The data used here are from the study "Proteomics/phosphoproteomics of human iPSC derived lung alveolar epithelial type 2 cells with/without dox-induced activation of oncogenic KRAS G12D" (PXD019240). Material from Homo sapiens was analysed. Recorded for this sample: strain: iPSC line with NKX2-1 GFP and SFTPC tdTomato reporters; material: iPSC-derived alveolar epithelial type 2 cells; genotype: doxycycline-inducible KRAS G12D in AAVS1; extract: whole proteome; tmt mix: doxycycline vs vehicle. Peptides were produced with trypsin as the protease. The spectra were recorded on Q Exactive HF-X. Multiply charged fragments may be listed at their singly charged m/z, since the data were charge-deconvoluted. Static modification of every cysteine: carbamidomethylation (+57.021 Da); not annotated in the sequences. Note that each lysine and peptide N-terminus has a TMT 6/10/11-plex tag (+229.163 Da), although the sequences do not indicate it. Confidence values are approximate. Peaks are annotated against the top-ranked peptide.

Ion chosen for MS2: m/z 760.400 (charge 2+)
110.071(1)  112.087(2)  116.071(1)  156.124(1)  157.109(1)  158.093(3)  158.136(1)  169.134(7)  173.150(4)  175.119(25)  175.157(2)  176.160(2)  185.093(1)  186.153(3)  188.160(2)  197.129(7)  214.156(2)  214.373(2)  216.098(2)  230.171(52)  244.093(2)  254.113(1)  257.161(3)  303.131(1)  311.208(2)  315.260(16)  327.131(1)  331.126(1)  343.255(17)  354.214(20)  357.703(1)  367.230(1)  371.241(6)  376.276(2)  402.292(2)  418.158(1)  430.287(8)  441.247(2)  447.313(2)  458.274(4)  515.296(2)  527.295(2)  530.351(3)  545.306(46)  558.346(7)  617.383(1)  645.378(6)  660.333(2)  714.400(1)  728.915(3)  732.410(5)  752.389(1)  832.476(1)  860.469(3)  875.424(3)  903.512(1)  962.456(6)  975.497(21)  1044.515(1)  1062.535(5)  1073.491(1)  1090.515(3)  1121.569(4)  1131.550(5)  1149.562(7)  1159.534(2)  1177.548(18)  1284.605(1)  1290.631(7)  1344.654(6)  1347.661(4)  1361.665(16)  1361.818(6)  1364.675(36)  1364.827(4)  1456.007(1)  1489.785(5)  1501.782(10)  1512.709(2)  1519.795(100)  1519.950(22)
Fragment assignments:
mz,ion
175.119,y1
371.241,y3
458.274,y4
545.306,y5
660.333,y6
875.424,y8
962.456,y9
1090.515,y10
1177.548,y11
343.255,b1
430.287,b2
558.346,b3
645.378,b4
732.410,b5
860.469,b6
975.497,b7
1062.535,b8
1149.562,b9
157.109,y1-H2O
158.093,y1-NH3
257.161,y2-NH3
354.214,y3-NH3
441.247,y4-NH3
527.295,y5-H2O
1073.491,y10-NH3
1159.534,y11-H2O
714.400,b5-H2O
1044.515,b8-H2O
1131.550,b9-H2O
315.260,a1
402.292,a2
530.351,a3
617.383,a4
832.476,a6
1121.569,a9
1519.795,precursor
169.134,int PV-CO
185.093,int SP
197.129,int PV
216.098,int SQ
244.093,int QD
303.131,int SQS
331.126,int SQD
418.158,int SSQD
112.087,R-NH3 immonium
230.171,cleaved tag
Likeliest peptide: LSQSSQDSSPVR (confidence 0.99)
Mods: only the fixed ones | Backbone bonds with an ion: 10 of 11 | Protein: Histone acetyltransferase KAT7 (KAT7, O95251) | Residues: 49-60 | Precursor neutral mass: 1518.785 Da